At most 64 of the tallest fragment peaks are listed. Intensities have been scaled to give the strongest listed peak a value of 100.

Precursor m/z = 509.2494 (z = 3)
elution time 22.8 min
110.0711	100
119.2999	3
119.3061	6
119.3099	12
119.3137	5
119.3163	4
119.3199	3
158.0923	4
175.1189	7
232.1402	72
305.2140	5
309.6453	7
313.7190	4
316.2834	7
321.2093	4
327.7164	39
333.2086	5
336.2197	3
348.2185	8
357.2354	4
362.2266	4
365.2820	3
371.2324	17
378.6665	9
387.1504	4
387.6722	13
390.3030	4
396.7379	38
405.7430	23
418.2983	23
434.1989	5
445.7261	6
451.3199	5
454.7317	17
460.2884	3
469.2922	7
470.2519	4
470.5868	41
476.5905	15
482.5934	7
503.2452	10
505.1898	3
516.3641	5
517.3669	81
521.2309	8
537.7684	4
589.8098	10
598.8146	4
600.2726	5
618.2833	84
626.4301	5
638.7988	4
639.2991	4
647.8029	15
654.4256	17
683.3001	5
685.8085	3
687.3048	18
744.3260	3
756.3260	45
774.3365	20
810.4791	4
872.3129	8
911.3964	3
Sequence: [TMTpro]-IVHSS[Phospho]PSSDGR (confidence 99%)
Formula: C54[13C]7H102N17[15N]2O24P
Mass error: +0.4 ppm
Bond coverage: 9 of 10
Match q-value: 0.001
Protein match: Oxysterol-binding protein 2 (Osbp2, Q5QNQ6)
Protein's organism: Mus musculus
Order not shown by the fragments: S8-D9
Interpreted peaks: immonium H at 110.07 | y6 at 618.28 | b2 at 517.37 | y2 at 232.14 | b3++ at 327.72 | b1 at 418.30 | b5-H3PO4++ at 405.74 | y8-H3PO4 at 774.34 | y7-H3PO4 at 687.30 | b3 at 654.43 | b4++ at 371.23 | b5++ at 454.73 | b9++ at 647.80 | precursor-H3PO4+++ at 476.59 | y8-H3PO4++ at 387.67 | precursor-H2O+++ at 503.25 | y8 at 872.31 | y5 at 521.23 | y6++ at 309.65 | y1 at 175.12 | b5-H2O++ at 445.73 | y4 at 434.20 | y6-H2O at 600.27 | whole tag at 305.21 | a3 at 626.43 | b7-H2O++ at 537.77 | b5-H3PO4 at 810.48 | y1-NH3 at 158.09 | a1 at 390.30 | internal PSSD at 387.15 | b9-H2O++ 13C at 639.30 | b9-H2O++ at 638.80 | b9-H3PO4++ at 598.81 | b4-H2O++ at 362.23 | y9++ at 505.19 | y9-H3PO4 at 911.40

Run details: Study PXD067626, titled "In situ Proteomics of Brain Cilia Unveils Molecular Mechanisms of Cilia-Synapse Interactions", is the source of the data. The sample was sourced from Mus musculus. Conditions of this sample: extract: streptavidin-enriched biotinylated proteins. Proteins were cut into peptides with trypsin. The peptide ions were fragmented by HCD.